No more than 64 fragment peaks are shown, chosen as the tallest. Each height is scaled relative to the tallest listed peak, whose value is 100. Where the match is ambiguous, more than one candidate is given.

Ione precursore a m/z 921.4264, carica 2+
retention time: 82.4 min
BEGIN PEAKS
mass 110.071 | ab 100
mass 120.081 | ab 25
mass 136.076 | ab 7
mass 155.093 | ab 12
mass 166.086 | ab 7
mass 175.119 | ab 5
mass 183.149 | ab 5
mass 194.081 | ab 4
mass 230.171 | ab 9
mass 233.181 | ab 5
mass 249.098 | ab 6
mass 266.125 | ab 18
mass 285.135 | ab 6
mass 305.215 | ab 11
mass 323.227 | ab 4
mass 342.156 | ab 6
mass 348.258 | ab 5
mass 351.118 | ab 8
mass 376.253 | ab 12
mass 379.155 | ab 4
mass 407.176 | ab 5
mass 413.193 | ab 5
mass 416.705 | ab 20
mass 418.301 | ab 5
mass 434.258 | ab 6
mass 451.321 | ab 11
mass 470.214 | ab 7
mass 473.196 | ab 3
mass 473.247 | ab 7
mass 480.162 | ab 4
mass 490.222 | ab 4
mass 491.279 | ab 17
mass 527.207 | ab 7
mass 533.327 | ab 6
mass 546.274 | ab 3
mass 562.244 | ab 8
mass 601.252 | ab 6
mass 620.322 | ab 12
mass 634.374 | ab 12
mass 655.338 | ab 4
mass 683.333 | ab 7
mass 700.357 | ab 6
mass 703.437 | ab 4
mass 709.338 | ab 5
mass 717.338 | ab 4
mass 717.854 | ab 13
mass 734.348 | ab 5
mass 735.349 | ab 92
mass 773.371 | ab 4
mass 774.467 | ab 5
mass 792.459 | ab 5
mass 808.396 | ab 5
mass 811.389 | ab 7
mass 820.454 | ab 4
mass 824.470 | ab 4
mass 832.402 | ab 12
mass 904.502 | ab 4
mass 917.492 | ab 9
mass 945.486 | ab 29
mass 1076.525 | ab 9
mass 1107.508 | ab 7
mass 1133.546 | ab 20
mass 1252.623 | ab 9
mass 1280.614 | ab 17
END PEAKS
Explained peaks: y1 at 166.086, y4 at 562.244, y9 at 1107.508, b1 at 376.253, b2 at 491.279, b3 at 620.322, b4 at 735.349, b5 at 832.402, b6 at 945.486, b7 at 1076.525, b8 at 1133.546, b9 at 1280.614, b10(2+) at 709.338, b11(2+) at 773.371, y3-H2O at 407.176, b4-H2O at 717.338, a1 at 348.258, a6 at 917.492, a9 at 1252.623, int(HQ) at 266.125, int(FH) at 285.135, int(GFH) at 342.156, int(FHQ) at 413.193, int(GFHQ) at 470.214, int(MGFH) at 473.196, int(PIMGF) at 546.274, int(PIMGFH) at 683.333, H immonium at 110.071, F immonium at 120.081, cleaved tag at 305.215
Possible sequences:
  [TMTpro]-ADEDPIMGFHQMF - firm
Chemical formula: C76[13C]7H121N17[15N]2O24S2
Intensity explained: 68%
Backbone bonds with an ion: 12 of 12
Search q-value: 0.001
Organism: Homo sapiens
Cleavage: one end was not made by the enzyme
Stretches of unproven order: none

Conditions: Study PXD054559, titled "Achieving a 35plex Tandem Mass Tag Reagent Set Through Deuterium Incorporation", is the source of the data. The sample analysed here came from Homo sapiens. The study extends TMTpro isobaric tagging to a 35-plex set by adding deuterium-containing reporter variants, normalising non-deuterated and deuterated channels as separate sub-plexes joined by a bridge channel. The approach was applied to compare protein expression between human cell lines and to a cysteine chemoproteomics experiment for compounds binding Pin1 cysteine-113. The sample: material: cells. Digestion protease: trypsin. Which fragmentation method? HCD.